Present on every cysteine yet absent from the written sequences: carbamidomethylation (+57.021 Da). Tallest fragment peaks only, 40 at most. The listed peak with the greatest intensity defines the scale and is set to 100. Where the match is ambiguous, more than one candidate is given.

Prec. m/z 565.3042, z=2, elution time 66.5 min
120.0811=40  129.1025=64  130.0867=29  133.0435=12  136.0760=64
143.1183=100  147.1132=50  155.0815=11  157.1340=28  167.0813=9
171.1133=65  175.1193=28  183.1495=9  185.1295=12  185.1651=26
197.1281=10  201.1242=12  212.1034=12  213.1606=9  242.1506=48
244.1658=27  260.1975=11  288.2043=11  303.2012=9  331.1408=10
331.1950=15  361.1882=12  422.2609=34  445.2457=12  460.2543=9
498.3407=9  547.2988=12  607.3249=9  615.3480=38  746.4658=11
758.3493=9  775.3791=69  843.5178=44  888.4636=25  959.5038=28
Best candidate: GIALCGLNSPK
P(correct): 0.99
PTMs: only the fixed ones
Chemical formula: C48H84N14O15S
Explained intensity: 61%
Bonds covered: 8 of 10
Order not fixed by the main ion series: G1-I2, G6-L7
Interpreted peaks: [(147.1132, "y1"), (244.1658, "y2"), (331.1950, "y3"), (445.2457, "y4"), (615.3480, "y6"), (775.3791, "y7"), (888.4636, "y8"), (959.5038, "y9"), (171.1133, "b2"), (242.1506, "b3"), (129.1025, "y1-H2O"), (130.0867, "y1-NH3"), (758.3493, "y7-NH3"), (143.1183, "a2"), (157.1340, "internal IA-CO"), (185.1295, "internal IA"), (133.0435, "imm(C(cam))")]

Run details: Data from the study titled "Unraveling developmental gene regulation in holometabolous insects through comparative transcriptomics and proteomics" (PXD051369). The sample was sourced from Bombyx mori. For digestion, trypsin was used. How were the spectra acquired? On Orbitrap Exploris 480, using HCD.